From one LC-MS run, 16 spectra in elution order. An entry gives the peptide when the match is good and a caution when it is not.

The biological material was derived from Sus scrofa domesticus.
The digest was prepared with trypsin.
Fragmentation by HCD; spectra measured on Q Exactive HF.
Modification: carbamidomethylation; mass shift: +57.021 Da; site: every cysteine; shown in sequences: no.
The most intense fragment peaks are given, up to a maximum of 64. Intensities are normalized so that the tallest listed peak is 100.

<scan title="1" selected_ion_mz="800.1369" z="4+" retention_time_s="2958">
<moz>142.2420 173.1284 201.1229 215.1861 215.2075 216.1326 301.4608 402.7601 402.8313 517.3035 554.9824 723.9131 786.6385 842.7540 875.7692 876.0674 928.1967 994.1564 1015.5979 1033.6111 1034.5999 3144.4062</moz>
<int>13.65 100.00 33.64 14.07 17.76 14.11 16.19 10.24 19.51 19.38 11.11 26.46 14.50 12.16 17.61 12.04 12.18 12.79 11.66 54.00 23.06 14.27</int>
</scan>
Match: SLENETSNKEEDCQSPTSKPPKPEQPLK (prob. 60%)
Precursor neutral mass: 3196.518 Da
Fragment annotation: 173.1284 (a(2)) | 201.1229 (b(2)) | 216.1326 (int(SK)) | 517.3035 (y(9)++) | 723.9131 (y(13)++) | 875.7692 (y(23)+++) | 1015.5979 (y(9)-H2O) | 1033.6111 (y(9))

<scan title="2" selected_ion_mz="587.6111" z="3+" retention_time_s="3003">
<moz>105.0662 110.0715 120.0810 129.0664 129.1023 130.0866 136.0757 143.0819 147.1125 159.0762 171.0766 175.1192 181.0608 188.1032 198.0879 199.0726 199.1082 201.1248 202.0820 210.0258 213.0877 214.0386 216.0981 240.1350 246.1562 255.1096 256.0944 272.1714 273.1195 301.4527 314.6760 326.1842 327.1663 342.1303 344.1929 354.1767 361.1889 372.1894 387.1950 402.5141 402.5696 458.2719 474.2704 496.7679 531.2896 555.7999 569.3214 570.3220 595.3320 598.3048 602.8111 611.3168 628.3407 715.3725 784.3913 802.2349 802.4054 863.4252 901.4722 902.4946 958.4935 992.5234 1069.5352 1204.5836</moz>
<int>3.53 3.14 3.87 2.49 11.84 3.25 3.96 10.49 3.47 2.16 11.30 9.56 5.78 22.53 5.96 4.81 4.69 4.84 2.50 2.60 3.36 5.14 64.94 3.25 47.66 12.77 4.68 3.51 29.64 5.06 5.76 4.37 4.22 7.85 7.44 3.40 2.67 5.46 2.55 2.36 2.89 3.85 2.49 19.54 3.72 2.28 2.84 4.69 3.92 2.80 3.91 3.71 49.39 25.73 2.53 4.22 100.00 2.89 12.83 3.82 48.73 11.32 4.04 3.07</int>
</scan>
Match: SQPEDPDPNSVHSVPR (prob. 90%)
Intensity explained: 24%
Backbone bonds with an ion: 7 of 15
Protein's organism: Sus scrofa
Precursor neutral mass: 1759.811 Da
Fragment annotation: 110.0715 (immonium H) | 175.1192 (y(1)) | 188.1032 (a(2)) | 198.0879 (b(2)-H2O) | 199.0726 (b(2)-NH3) | 216.0981 (b(2)) | 272.1714 (y(2)) | 342.1303 (int(PED)) | 458.2719 (y(4)) | 496.7679 (y(9)++) | 595.3320 (y(5)) | 602.8111 (y(11)++) | 992.5234 (y(9))
Probably co-isolated: NTGVSSPGLDAR/2 at m/z 587.30, with 246.1562 (y(2)) | 273.1195 (b(3)) | 372.1894 (b(4)) | 474.2704 (y(4)) | 531.2896 (y(5)) | 628.3407 (y(6)) | 715.3725 (y(7)) | 802.4054 (y(8)) | 901.4722 (y(9)) | 958.4935 (y(10))

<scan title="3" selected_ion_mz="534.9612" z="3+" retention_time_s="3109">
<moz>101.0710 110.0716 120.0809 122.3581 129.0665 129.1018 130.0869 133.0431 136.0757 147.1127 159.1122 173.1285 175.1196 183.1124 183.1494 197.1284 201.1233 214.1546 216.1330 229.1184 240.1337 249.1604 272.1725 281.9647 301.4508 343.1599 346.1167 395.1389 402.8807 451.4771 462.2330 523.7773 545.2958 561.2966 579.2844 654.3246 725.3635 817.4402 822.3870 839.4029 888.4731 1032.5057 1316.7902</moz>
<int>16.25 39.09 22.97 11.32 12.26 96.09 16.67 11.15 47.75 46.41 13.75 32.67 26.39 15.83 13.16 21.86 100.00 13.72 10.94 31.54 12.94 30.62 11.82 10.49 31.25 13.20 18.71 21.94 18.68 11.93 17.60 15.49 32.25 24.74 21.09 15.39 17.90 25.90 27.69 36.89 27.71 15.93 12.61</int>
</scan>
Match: LSVTGVSAASGKPAETK (prob. 90%)
Intensity explained: 38%
Backbone bonds with an ion: 6 of 16
Precursor neutral mass: 1601.862 Da
Fragment annotation: 129.1018 (y(1)-H2O) | 130.0869 (y(1)-NH3) | 147.1127 (y(1)) | 173.1285 (a(2)) | 183.1124 (b(2)-H2O) | 201.1233 (b(2)) | 523.7773 (y(11)++) | 545.2958 (y(5)) | 817.4402 (y(8)) | 888.4731 (y(9))
Probably co-isolated: VENACYALK/2 at m/z 534.26, with 229.1184 (b(2)) | 343.1599 (b(3)) | 654.3246 (y(5)) | 725.3635 (y(6)) | 839.4029 (y(7))

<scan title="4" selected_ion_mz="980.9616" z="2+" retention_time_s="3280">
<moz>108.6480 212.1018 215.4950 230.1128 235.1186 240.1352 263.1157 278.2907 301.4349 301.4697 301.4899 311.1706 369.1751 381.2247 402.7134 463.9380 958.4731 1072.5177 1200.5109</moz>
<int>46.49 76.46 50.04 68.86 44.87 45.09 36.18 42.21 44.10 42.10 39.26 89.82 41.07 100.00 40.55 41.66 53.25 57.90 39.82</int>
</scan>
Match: AASVAESCINYQQGTPHK (prob. 60%)
Precursor neutral mass: 1959.909 Da
Fragment annotation: 212.1018 (b(3)-H2O) | 230.1128 (b(3)) | 235.1186 (int(PH)) | 311.1706 (b(4)-H2O) | 381.2247 (y(3)) | 958.4731 (y(8)) | 1072.5177 (y(9))

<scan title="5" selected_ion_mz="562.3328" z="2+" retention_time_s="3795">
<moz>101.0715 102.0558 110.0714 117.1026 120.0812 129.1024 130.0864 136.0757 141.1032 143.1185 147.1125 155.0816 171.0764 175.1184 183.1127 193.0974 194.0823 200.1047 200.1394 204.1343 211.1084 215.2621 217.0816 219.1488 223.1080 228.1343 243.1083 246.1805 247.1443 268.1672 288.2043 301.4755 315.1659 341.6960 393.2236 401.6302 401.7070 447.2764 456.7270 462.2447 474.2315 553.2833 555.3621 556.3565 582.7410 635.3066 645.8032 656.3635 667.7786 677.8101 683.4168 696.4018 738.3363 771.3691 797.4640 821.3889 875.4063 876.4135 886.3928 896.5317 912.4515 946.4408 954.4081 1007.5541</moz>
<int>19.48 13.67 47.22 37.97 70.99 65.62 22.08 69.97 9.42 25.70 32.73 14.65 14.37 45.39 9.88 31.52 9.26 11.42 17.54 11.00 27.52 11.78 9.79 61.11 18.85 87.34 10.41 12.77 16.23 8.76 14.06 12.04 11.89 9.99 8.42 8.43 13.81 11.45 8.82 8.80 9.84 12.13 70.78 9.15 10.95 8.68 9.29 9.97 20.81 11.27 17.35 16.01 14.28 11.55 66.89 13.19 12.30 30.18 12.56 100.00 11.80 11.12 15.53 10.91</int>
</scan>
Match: VQVNQPAVLR (prob. 99%)
Intensity explained: 32%
Backbone bonds with an ion: 6 of 9
Protein's organism: Sus scrofa
Precursor neutral mass: 1122.651 Da
Fragment annotation: 101.0715 (immonium Q) | 175.1184 (y(1)) | 200.1394 (a(2)) | 211.1084 (b(2)-NH3) | 228.1343 (b(2)) | 268.1672 (int(PAV)) | 288.2043 (y(2)) | 555.3621 (y(5)) | 683.4168 (y(6)) | 797.4640 (y(7)) | 896.5317 (y(8))

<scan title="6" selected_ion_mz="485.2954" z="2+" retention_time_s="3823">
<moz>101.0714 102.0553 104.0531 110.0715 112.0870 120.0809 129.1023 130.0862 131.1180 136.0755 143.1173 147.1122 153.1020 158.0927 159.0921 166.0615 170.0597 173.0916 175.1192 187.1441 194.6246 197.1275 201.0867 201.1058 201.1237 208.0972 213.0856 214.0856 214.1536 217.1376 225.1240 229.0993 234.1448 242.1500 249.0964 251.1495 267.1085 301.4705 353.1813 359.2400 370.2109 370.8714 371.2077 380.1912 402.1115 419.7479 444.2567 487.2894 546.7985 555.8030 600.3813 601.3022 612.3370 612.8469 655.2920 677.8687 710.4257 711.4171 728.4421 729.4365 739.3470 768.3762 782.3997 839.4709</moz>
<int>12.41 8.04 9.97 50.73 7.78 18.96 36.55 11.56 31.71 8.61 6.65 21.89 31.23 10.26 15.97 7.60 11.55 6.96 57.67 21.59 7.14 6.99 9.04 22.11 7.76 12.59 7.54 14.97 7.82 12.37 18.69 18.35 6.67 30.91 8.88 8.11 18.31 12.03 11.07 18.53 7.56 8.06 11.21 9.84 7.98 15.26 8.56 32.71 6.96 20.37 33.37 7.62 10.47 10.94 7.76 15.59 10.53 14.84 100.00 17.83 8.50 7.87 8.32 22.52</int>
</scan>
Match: LQQLQALR (prob. 95%)
Intensity explained: 34%
Backbone bonds with an ion: 4 of 7
Precursor neutral mass: 968.576 Da
Fragment annotation: 101.0714 (immonium Q) | 112.0870 (immonium R-NH3) | 158.0927 (y(1)-NH3) | 175.1192 (y(1)) | 214.1536 (a(2)) | 225.1240 (b(2)-NH3) | 242.1500 (b(2)) | 353.1813 (b(3)-NH3) | 359.2400 (y(3)) | 370.2109 (b(3)) | 600.3813 (y(5)) | 711.4171 (y(6)-NH3) | 728.4421 (y(6)) | 839.4709 (y(7)-NH3)

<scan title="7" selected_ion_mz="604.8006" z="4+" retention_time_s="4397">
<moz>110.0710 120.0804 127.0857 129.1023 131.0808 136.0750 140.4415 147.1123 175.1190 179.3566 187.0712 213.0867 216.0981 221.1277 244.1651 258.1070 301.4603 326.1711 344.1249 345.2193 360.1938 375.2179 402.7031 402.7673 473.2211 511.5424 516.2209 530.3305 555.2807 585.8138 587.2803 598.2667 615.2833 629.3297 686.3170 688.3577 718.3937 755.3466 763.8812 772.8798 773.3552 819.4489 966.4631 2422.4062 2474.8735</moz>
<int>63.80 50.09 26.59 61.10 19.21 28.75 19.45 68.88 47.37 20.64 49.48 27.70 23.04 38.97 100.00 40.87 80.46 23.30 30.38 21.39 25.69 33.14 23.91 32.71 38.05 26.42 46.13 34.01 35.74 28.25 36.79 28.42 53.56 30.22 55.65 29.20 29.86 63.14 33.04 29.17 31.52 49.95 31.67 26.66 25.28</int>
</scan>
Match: HSFSGVASVESASGEAFHVGKTPK (prob. 90%)
Intensity explained: 53%
Backbone bonds with an ion: 11 of 23
Precursor neutral mass: 2415.173 Da
Fragment annotation: 110.0710 (immonium H) | 120.0804 (immonium F) | 129.1023 (y(1)-H2O) | 147.1123 (y(1)) | 187.0712 (int(GE)) | 216.0981 (int(ASG)) | 244.1651 (y(2)) | 258.1070 (int(GEA)) | 345.2193 (y(3)) | 375.2179 (y(7)-NH3++) | 516.2209 (b(5)) | 530.3305 (y(5)) | 585.8138 (y(11)++) | 615.2833 (b(6)) | 629.3297 (y(12)++) | 686.3170 (b(7)) | 755.3466 (b(8)-H2O) | 763.8812 (y(15)-H2O++) | 772.8798 (y(15)++) | 773.3552 (b(8))

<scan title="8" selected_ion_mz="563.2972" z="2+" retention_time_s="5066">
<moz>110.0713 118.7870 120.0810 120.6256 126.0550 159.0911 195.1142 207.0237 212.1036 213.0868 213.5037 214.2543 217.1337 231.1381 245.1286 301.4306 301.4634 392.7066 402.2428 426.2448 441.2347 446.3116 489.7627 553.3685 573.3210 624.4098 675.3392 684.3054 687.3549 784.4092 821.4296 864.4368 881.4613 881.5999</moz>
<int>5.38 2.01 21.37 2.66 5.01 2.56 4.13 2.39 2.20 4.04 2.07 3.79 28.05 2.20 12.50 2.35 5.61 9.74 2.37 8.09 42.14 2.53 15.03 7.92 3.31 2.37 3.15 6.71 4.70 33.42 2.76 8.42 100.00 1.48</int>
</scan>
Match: FPPPNFPGPR (prob. 99%)
Intensity explained: 81%
Backbone bonds with an ion: 6 of 9
Precursor neutral mass: 1124.580 Da
Fragment annotation: 120.0810 (immonium F) | 195.1142 (int(PP)) | 212.1036 (int(PN)) | 217.1337 (a(2)) | 245.1286 (b(2)) | 392.7066 (y(7)++) | 426.2448 (y(4)) | 441.2347 (y(8)++) | 489.7627 (y(9)++) | 573.3210 (y(5)) | 687.3549 (y(6)) | 784.4092 (y(7)) | 864.4368 (y(8)-NH3) | 881.4613 (y(8))

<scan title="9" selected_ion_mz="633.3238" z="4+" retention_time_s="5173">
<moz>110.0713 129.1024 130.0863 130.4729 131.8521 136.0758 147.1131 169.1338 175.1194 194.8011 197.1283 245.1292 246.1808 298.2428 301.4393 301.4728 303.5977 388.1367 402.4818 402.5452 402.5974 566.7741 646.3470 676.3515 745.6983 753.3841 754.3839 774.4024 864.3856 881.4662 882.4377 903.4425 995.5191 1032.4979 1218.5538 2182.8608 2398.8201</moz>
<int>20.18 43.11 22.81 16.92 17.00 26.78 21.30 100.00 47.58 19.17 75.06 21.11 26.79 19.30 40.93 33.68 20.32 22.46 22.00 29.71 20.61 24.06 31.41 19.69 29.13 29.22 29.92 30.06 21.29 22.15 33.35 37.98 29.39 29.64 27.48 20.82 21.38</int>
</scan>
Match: VPVPEDKYTALVDAEEQEDVKR (prob. 90%)
Intensity explained: 39%
Backbone bonds with an ion: 8 of 21
Protein's organism: Sus scrofa
Precursor neutral mass: 2529.266 Da
Fragment annotation: 136.0758 (immonium Y) | 169.1338 (a(2)) | 175.1194 (y(1)) | 197.1283 (b(2)) | 646.3470 (y(5)) | 745.6983 (y(19)+++) | 774.4024 (y(6)) | 903.4425 (y(7)) | 1032.4979 (y(8)) | 1218.5538 (y(10))

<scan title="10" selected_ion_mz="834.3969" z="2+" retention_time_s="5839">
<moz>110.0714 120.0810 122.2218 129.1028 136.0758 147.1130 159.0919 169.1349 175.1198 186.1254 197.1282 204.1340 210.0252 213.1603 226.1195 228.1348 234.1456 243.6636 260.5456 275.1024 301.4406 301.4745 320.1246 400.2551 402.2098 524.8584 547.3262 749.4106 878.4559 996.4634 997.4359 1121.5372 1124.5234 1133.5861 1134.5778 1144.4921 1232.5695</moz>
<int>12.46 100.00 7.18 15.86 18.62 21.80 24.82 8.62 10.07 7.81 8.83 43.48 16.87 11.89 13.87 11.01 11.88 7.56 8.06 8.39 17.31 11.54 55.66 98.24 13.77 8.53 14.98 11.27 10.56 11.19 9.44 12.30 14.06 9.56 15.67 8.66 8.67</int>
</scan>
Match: DGFVQNEETTFPVGK (prob. 99%)
Intensity explained: 61%
Backbone bonds with an ion: 8 of 14
Precursor neutral mass: 1666.779 Da
Fragment annotation: 120.0810 (immonium F) | 129.1028 (y(1)-H2O) | 147.1130 (y(1)) | 169.1349 (int(PV-CO)) | 186.1254 (y(2)-H2O) | 197.1282 (int(PV)) | 204.1340 (y(2)) | 228.1348 (int(VQ)) | 320.1246 (b(3)) | 400.2551 (y(4)) | 547.3262 (y(5)) | 749.4106 (y(7)) | 878.4559 (y(8)) | 1121.5372 (y(10)) | 1232.5695 (y(11)-NH3)

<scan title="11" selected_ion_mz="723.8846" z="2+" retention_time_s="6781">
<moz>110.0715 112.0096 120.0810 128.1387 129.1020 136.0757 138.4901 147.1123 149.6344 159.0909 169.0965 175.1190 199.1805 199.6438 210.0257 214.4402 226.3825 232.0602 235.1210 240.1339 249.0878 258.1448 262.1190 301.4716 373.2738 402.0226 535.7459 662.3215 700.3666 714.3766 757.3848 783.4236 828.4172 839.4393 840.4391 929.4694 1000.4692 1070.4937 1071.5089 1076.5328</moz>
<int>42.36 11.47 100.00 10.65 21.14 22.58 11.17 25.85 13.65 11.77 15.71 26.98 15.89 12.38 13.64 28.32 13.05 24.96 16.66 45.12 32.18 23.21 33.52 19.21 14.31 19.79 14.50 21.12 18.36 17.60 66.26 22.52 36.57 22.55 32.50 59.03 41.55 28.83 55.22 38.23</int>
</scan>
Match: GSLLFTAGPLEEGR (prob. 99%)
Intensity explained: 38%
Backbone bonds with an ion: 7 of 13
Precursor neutral mass: 1445.755 Da
Fragment annotation: 120.0810 (immonium F) | 175.1190 (y(1)) | 240.1339 (b(3)-H2O) | 258.1448 (b(3)) | 700.3666 (y(6)) | 757.3848 (y(7)) | 828.4172 (y(8)) | 929.4694 (y(9)) | 1076.5328 (y(10))

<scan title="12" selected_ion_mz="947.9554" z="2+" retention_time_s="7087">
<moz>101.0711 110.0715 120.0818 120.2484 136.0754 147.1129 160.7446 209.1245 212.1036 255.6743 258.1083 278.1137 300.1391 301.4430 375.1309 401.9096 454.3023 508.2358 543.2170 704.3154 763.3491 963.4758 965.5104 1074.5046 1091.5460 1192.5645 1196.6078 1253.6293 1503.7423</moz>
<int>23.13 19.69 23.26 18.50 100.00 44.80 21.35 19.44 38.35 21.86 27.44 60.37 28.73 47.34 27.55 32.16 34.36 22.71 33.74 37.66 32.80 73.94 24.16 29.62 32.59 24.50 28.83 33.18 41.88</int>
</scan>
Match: YNNPAMLQSIDQEMLK (prob. 90%)
Intensity explained: 56%
Backbone bonds with an ion: 5 of 15
Precursor neutral mass: 1893.896 Da
Fragment annotation: 101.0711 (immonium Q) | 136.0754 (immonium Y) | 147.1129 (y(1)) | 212.1036 (int(NP)) | 258.1083 (int(QE)) | 278.1137 (b(2)) | 300.1391 (int(PAM)) | 375.1309 (b(3)-NH3) | 543.2170 (b(5)-NH3) | 963.4758 (y(8)) | 1074.5046 (y(9)-NH3) | 1091.5460 (y(9)) | 1503.7423 (y(13))

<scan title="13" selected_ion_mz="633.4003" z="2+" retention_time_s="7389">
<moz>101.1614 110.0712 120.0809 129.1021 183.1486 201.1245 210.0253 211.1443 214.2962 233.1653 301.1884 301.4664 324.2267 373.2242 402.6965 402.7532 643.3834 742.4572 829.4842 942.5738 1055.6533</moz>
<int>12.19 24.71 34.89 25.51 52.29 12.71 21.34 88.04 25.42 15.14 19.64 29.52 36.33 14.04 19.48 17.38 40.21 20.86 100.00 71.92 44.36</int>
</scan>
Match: LPLISVALVQGR (prob. 90%)
Intensity explained: 64%
Backbone bonds with an ion: 5 of 11
Protein's organism: Sus scrofa
Precursor neutral mass: 1264.786 Da
Fragment annotation: 183.1486 (a(2)) | 201.1245 (int(IS)) | 211.1443 (b(2)) | 324.2267 (b(3)) | 643.3834 (y(6)) | 742.4572 (y(7)) | 829.4842 (y(8)) | 942.5738 (y(9)) | 1055.6533 (y(10))

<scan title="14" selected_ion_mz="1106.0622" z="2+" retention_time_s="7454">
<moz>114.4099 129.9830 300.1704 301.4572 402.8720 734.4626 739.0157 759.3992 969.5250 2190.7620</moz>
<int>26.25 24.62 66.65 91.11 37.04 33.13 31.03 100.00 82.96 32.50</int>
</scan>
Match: LWVQQGQLCEPLPSLAESR (prob. 60%)
Precursor neutral mass: 2210.110 Da
Fragment annotation: 300.1704 (b(2)) | 759.3992 (y(7)) | 969.5250 (y(9))

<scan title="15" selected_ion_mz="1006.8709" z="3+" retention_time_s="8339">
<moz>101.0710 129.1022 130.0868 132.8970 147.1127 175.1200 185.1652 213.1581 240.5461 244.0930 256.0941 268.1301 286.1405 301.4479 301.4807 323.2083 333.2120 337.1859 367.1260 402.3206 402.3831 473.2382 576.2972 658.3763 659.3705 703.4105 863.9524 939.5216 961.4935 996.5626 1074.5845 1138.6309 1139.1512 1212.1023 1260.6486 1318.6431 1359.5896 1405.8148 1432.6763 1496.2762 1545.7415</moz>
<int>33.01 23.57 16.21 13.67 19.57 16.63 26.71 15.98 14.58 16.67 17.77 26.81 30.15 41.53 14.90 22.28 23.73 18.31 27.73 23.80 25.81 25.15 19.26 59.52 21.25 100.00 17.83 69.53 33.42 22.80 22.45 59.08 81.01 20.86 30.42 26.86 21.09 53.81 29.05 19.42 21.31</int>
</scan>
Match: LVQDGTEPSTLPFLDPNARPLVPEVSVK (prob. 90%)
Intensity explained: 49%
Backbone bonds with an ion: 7 of 27
Precursor neutral mass: 3017.591 Da
Fragment annotation: 101.0710 (immonium Q) | 129.1022 (y(1)-H2O) | 130.0868 (y(1)-NH3) | 147.1127 (y(1)) | 185.1652 (a(2)) | 213.1581 (b(2)) | 268.1301 (int(PST-H2O)) | 286.1405 (int(PST)) | 323.2083 (b(3)-H2O) | 333.2120 (y(3)) | 473.2382 (int(PFLD)) | 658.3763 (y(6)) | 703.4105 (y(13)++) | 939.5216 (y(17)++) | 1138.6309 (y(21)++) | 1405.8148 (y(13))

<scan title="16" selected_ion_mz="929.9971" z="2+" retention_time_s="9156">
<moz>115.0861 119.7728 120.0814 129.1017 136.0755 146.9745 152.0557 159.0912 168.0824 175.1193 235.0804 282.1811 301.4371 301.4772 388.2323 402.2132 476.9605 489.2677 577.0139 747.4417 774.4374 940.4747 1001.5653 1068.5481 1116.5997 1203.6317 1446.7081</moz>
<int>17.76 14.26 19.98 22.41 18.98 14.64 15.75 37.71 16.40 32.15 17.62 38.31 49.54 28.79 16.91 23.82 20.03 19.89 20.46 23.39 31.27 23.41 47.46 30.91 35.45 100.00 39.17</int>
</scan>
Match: VSLLGWSDGGITALTAAAR (prob. 90%)
Intensity explained: 49%
Backbone bonds with an ion: 7 of 18
Precursor neutral mass: 1857.980 Da
Fragment annotation: 159.0912 (immonium W) | 175.1193 (y(1)) | 282.1811 (b(3)-H2O) | 388.2323 (y(4)) | 774.4374 (y(8)) | 1001.5653 (y(11)) | 1116.5997 (y(12)) | 1203.6317 (y(13)) | 1446.7081 (y(15))